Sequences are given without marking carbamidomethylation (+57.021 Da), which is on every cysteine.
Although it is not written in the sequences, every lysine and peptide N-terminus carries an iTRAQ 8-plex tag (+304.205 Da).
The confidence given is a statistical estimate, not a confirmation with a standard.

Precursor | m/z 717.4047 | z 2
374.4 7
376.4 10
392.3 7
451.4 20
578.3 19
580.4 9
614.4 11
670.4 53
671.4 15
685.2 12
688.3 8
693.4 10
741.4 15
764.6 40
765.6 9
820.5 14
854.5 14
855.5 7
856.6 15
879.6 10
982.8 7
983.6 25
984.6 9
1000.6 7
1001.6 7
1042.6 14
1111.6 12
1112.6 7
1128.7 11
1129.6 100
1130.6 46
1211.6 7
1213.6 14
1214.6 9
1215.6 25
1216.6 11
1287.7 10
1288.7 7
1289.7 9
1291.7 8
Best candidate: SYWNGAK (moderate)
Observed mass: 1432.795 Da
Peak assignments: 451.4 is y1, 693.4 is y4, 879.6 is y5, 1042.6 is y6, 392.3 is b1, 741.4 is b3, 855.5 is b4, 983.6 is b6, 984.6 is b6 isotope

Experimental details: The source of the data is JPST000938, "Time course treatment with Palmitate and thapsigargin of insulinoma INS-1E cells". Sample from Rattus rattus. Recorded for this sample: material: INS-1E insulinoma cells; strain: INS-1E. The proteins had been digested by trypsin. MS/MS on LTQ Orbitrap Velos, fragmentation by CID. Fragment tolerance: 0.5 m/z.